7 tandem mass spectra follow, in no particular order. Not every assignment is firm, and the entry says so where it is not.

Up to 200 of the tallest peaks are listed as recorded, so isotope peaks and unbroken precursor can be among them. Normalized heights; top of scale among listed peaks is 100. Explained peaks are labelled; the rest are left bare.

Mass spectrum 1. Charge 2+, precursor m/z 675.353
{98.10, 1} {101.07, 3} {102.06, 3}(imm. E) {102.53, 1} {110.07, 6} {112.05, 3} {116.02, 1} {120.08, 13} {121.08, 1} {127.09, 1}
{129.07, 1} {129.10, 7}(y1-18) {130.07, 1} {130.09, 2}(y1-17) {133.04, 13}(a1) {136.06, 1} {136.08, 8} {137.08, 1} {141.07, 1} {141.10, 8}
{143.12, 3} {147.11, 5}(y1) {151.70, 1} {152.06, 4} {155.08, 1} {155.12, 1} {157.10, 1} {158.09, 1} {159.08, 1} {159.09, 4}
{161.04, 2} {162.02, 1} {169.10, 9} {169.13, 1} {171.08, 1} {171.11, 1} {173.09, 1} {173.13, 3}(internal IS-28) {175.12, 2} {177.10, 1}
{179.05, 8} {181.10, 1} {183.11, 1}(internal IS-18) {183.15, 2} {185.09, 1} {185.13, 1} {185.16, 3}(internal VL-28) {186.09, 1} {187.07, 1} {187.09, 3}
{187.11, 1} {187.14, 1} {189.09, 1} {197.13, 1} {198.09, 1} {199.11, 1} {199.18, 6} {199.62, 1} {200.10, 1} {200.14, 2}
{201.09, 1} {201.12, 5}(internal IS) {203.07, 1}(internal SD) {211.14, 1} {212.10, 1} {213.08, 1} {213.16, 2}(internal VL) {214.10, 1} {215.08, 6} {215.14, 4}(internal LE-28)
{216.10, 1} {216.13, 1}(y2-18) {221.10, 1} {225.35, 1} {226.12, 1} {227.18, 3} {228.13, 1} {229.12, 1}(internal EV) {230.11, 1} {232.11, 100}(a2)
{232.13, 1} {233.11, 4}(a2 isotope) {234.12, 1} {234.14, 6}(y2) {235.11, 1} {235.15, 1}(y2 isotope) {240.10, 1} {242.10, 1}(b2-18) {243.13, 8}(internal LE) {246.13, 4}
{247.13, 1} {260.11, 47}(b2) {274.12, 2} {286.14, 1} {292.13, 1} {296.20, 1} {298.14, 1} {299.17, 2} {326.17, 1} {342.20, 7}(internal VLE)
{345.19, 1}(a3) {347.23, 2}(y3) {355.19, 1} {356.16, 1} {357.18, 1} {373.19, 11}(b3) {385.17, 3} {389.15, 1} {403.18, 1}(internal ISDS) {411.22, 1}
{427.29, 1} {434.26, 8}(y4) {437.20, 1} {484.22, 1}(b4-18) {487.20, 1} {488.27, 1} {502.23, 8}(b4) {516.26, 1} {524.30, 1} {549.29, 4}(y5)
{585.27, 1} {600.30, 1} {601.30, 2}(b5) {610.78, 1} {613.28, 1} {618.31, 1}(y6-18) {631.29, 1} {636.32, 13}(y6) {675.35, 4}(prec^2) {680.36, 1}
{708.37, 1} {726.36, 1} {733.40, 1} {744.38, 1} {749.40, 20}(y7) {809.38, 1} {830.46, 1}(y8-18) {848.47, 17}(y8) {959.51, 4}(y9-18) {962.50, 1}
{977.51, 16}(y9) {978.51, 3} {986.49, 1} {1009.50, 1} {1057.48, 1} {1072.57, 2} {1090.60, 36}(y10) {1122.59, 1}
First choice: C(cam)VLEVISDSLSK
Probability: 99%
Elemental formula: C57H100N14O21S | Organism: Mus musculus | Measured neutral mass: 1348.691 Da | Order not fixed by the main ion series: C1-V2

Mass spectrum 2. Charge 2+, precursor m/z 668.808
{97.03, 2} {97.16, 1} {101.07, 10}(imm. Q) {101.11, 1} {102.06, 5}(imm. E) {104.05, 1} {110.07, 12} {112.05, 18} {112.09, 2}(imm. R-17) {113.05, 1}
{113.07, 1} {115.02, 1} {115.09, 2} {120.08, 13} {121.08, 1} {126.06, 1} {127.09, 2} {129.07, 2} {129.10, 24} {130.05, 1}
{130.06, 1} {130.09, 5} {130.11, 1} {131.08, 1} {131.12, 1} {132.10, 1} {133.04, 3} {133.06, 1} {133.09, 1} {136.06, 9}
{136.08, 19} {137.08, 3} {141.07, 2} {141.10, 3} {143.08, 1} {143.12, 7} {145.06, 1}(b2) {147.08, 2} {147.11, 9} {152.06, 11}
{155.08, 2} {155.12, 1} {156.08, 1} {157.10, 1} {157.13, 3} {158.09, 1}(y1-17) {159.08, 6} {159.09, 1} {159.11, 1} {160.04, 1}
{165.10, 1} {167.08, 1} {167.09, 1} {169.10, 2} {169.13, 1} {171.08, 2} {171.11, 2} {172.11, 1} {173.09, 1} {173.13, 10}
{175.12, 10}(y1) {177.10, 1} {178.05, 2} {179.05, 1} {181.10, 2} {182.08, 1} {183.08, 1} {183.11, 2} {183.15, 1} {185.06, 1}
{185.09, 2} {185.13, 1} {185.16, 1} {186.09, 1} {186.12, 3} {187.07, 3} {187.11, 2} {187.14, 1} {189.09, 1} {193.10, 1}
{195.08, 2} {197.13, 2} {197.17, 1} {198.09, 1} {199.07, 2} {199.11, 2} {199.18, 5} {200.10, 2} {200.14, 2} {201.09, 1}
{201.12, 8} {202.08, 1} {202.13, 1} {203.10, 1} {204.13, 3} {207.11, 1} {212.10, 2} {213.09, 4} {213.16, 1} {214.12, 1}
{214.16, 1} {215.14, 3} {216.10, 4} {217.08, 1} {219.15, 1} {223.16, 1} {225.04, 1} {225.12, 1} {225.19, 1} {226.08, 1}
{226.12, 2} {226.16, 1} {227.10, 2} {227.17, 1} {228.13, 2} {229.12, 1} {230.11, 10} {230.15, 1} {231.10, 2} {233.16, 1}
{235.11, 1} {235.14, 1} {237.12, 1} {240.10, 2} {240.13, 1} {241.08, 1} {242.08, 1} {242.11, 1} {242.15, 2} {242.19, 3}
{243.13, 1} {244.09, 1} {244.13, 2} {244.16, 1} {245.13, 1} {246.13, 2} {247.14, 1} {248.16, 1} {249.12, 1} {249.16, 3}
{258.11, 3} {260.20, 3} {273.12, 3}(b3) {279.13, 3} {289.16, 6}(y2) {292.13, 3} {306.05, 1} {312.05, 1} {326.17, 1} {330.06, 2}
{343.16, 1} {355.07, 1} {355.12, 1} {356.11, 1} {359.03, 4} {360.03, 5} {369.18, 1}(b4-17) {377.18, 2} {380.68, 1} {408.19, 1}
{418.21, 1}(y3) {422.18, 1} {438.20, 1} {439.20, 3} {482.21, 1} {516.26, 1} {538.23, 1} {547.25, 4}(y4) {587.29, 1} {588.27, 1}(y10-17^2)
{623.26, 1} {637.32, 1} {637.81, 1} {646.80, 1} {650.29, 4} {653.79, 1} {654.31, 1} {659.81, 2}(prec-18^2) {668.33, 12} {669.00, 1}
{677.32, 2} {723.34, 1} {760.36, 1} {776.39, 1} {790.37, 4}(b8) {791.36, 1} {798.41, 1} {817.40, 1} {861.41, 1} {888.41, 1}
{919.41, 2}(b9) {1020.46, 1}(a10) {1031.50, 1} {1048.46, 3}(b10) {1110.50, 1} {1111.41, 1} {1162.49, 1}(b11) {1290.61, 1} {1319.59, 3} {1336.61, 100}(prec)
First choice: SGQLGLPDEENR, carrying a sodium ion in place of a proton (+21.982 Da) at an undetermined site
Probability: 25%
Measured neutral mass: 1335.601 Da

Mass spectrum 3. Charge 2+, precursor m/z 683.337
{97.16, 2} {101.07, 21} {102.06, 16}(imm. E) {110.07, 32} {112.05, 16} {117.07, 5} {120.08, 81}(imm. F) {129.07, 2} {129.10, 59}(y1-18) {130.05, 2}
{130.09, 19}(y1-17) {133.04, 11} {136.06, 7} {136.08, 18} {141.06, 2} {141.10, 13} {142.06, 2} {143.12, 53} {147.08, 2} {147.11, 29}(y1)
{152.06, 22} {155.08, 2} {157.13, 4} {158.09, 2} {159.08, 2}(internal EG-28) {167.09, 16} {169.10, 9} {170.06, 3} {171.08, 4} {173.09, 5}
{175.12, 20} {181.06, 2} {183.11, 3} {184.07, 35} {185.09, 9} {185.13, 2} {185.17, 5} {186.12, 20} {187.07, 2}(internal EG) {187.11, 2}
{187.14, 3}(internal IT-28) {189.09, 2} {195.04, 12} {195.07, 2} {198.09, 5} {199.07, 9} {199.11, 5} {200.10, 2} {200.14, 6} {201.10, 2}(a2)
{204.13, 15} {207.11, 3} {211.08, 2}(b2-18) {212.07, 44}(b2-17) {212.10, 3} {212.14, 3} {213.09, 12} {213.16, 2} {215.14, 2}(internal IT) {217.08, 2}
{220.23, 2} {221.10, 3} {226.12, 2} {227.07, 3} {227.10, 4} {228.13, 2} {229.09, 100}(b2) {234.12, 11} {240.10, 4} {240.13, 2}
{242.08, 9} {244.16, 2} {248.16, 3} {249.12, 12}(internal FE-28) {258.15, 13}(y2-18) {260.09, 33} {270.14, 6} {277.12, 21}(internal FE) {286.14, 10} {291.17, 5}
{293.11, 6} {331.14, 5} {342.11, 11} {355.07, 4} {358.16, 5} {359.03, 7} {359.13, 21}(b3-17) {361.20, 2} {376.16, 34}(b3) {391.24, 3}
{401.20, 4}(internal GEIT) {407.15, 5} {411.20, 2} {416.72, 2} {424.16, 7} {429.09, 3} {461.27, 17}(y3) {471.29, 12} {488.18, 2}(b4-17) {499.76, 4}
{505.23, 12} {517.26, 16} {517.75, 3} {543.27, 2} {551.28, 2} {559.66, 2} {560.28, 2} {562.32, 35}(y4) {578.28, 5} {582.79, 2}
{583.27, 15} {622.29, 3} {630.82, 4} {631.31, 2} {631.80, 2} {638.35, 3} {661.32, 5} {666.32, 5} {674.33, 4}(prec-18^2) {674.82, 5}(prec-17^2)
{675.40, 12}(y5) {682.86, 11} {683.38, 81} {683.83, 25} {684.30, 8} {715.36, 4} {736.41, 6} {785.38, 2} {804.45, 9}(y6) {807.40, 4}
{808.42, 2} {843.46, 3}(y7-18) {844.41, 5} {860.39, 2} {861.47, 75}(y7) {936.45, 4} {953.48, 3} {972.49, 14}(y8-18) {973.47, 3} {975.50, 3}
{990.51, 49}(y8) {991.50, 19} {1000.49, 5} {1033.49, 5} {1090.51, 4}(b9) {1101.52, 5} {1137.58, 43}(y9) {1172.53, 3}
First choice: NNFEGEITK(cam)EK
Probability: 70%
Measured neutral mass: 1364.659 Da

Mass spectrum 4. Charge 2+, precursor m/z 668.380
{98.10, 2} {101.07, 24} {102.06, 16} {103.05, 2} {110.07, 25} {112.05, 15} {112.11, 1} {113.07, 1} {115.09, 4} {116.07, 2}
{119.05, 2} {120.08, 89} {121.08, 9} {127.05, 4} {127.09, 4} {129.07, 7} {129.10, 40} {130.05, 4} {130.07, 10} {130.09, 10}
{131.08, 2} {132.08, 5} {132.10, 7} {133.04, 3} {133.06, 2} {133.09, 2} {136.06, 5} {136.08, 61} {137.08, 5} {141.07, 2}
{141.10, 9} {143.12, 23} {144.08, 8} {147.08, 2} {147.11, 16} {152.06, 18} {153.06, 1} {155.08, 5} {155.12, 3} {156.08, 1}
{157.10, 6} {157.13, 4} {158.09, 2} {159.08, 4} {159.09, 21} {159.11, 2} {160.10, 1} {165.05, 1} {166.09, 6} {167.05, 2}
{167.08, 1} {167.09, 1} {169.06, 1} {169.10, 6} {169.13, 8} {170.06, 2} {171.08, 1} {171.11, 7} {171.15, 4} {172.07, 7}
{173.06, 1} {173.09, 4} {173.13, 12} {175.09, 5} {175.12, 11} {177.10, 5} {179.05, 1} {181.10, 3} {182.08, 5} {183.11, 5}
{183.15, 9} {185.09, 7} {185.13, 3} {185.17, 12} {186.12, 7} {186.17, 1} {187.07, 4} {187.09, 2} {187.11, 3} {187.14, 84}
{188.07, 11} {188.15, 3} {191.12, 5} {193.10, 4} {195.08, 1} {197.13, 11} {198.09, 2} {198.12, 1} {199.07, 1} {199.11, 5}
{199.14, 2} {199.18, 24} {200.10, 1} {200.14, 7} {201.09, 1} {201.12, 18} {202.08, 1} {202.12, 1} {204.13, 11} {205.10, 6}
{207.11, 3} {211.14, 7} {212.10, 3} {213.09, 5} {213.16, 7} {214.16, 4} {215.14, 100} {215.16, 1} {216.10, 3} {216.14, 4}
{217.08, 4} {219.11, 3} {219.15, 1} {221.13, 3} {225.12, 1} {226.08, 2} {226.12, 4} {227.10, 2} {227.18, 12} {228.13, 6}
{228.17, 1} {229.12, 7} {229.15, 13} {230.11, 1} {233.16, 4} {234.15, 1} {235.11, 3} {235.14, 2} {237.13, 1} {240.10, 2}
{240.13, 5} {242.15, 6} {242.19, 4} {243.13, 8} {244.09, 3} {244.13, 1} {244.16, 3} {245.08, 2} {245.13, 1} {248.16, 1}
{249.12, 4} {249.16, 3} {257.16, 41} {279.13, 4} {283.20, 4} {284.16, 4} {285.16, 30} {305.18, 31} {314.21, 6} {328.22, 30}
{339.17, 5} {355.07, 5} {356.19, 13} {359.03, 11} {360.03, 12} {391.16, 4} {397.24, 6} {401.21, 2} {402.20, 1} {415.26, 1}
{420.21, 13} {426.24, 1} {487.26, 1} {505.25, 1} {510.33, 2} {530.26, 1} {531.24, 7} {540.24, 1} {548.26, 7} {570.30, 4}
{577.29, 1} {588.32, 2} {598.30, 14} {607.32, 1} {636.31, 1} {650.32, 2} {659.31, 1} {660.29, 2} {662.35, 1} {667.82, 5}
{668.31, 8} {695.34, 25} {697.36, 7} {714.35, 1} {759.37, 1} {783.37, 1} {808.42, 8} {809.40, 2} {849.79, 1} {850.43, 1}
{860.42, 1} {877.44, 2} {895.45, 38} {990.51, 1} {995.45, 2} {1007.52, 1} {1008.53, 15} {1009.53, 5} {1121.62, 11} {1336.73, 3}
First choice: unidentified
Measured neutral mass: 1334.745 Da

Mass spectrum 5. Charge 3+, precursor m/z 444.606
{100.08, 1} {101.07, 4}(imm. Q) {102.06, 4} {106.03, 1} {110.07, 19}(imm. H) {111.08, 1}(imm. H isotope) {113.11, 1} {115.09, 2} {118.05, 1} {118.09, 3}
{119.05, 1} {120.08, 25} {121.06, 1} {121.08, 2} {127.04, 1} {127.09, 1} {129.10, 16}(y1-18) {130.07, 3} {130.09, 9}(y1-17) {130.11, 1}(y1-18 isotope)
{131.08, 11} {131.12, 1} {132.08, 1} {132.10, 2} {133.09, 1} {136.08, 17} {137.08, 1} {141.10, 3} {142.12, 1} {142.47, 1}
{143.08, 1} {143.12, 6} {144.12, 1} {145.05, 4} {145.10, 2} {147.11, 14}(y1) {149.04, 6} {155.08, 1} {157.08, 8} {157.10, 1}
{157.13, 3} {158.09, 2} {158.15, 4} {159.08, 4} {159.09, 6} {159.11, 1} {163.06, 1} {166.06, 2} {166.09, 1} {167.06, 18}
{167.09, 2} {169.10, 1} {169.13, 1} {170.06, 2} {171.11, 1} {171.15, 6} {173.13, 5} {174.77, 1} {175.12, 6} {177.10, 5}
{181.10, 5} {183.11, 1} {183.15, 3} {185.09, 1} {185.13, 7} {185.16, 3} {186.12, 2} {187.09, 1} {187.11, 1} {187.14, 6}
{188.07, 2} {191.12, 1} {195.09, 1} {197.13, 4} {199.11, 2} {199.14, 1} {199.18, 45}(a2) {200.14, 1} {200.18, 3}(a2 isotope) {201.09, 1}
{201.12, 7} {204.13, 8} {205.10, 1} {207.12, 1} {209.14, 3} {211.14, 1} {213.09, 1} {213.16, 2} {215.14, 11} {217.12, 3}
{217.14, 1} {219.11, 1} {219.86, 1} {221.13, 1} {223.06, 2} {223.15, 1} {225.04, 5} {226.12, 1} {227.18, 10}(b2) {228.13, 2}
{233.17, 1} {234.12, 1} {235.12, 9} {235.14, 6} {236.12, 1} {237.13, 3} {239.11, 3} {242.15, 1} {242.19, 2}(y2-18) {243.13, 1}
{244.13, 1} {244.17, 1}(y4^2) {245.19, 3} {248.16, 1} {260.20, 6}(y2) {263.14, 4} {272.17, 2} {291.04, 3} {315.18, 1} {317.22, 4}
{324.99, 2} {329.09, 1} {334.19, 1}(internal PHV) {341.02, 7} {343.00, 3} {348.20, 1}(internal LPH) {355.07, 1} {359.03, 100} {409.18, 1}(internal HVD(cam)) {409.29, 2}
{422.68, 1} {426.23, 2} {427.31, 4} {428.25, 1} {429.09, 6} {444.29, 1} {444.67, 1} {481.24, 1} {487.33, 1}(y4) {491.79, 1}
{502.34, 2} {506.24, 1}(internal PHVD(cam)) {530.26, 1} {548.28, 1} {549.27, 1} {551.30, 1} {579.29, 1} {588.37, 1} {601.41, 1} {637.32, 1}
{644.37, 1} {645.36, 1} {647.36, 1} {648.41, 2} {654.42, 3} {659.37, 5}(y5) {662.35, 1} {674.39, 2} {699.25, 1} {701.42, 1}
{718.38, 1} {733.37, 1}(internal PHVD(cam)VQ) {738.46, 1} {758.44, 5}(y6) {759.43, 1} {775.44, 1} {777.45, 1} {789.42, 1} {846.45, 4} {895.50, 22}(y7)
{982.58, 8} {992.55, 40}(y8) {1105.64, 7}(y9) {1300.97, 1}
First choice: LILPHVD(cam)VQLK
Probability: 55%
Measured neutral mass: 1330.796 Da

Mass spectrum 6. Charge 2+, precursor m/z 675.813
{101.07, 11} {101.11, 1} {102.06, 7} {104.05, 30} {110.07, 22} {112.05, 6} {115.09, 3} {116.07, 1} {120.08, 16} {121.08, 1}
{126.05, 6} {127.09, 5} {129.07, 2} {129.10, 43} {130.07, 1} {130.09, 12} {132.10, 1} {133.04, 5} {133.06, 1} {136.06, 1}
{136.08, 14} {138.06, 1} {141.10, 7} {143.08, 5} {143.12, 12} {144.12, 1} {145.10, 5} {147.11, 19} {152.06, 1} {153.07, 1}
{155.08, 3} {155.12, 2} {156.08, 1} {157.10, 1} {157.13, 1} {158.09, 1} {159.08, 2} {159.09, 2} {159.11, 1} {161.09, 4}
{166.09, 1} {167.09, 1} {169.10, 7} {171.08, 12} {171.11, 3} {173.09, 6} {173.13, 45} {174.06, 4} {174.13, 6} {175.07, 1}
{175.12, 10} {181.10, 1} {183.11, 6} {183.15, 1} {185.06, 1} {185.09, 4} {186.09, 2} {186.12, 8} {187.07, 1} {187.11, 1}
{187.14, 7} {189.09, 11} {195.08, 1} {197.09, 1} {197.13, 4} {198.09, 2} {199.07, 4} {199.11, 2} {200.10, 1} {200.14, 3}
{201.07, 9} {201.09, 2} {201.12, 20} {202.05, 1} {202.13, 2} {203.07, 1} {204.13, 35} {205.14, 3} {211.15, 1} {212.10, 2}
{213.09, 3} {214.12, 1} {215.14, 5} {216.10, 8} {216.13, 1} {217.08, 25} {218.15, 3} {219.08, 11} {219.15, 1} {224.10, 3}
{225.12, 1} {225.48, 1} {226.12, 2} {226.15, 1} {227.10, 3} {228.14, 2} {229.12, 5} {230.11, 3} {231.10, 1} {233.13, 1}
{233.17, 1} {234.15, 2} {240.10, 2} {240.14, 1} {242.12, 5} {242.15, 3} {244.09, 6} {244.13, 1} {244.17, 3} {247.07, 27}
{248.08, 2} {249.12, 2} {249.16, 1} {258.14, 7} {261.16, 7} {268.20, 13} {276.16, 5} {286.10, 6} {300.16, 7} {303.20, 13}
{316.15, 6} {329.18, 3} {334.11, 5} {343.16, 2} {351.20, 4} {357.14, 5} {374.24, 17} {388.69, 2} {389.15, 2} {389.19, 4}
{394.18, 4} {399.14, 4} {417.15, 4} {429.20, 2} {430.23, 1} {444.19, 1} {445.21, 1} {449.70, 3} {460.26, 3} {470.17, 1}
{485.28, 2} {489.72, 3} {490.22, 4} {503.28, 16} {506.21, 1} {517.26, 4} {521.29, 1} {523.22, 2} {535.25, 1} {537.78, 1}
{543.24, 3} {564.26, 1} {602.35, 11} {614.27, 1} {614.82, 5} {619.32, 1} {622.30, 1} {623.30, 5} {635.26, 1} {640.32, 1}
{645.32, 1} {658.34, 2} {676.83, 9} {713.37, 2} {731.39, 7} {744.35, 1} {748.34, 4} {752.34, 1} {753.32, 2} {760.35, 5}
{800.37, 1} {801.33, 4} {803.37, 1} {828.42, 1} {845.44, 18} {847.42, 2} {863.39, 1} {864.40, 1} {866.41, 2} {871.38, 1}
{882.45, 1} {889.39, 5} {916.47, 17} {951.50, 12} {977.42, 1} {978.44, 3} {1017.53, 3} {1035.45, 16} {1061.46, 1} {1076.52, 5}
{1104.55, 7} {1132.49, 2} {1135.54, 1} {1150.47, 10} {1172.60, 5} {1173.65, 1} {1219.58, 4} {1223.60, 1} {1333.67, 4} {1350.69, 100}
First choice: no confident match
Measured neutral mass: 1349.611 Da

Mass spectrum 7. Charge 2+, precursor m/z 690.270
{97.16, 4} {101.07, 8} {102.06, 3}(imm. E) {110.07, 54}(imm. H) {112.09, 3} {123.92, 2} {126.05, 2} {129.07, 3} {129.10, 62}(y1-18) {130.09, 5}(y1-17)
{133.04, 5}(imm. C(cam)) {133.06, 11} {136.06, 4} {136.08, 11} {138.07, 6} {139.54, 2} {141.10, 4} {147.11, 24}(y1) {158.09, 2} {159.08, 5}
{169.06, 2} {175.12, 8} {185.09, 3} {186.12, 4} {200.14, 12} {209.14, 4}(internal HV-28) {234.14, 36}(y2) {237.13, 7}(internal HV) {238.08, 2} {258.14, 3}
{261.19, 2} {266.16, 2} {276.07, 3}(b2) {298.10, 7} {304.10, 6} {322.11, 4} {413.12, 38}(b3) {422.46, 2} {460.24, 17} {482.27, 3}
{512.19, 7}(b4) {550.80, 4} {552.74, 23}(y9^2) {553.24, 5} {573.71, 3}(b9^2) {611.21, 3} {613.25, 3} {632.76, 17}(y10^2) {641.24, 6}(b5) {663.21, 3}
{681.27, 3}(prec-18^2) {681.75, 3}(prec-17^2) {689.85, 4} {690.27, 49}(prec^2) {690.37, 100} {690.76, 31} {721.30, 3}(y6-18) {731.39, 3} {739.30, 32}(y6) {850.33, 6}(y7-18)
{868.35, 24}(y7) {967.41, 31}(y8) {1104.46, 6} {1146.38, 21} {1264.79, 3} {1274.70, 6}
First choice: DC(cam)HVEPC(cam)PESK with a sodium ion in place of a proton (+21.982 Da) (unlocalised)
Probability: 90%
Organism: Mus musculus | Measured neutral mass: 1378.525 Da

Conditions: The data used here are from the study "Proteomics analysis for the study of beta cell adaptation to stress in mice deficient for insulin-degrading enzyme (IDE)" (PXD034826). This sample is of Mus musculus origin. The protease used was trypsin. Source instrument: timsTOF. Fragment m/z values are singly charged equivalents where a charge could be assigned, and as recorded otherwise.